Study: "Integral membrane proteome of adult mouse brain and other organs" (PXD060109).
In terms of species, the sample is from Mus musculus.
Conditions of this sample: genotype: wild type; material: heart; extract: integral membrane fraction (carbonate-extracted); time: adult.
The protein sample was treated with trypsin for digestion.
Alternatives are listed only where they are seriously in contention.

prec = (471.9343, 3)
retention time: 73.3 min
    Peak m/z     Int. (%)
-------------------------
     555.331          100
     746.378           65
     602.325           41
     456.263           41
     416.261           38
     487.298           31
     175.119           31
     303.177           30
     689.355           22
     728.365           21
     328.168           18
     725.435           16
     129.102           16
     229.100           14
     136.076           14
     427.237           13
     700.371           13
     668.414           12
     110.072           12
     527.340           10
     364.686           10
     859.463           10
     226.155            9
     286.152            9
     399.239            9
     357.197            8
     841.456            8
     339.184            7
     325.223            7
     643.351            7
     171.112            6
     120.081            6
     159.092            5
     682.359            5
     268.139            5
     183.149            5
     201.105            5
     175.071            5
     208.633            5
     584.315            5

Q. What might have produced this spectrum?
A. KPMVVLGSS(fo)ALQR
Est. probability: 90%
Close rivals: n/a

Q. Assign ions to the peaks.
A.
- 175.119: y1
- 303.177: y2
- 416.261: y3
- 208.633: y3^2
- 487.298: y4
- 602.325: y5
- 689.355: y6
- 746.378: y7
- 859.463: y8
- 643.351: y12^2
- 226.155: b2
- 357.197: b3
- 456.263: b4
- 555.331: b5
- 668.414: b6
- 725.435: b7
- 286.152: y2-NH3
- 584.315: y5-H2O
- 728.365: y7-H2O
- 364.686: y7-H2O^2
- 841.456: y8-H2O
- 339.184: b3-H2O
- 527.340: a5
- 171.112: int. LG
- 201.105: int. PM-CO
- 229.100: int. PM
- 328.168: int. PMV
- 427.237: int. PMVV

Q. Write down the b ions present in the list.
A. b2, b3, b4, b5, b6 and b7.

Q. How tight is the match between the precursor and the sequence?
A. The calculated m/z comes out at 471.9343, for an error of +0.1 ppm.

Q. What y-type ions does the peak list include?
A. y1, y2, y3, y4, y5, y6, y7, y8 and y12.

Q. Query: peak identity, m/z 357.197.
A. Assignment for m/z 357.197: b3, i.e. the first 3 residues (KPM), charge 1+.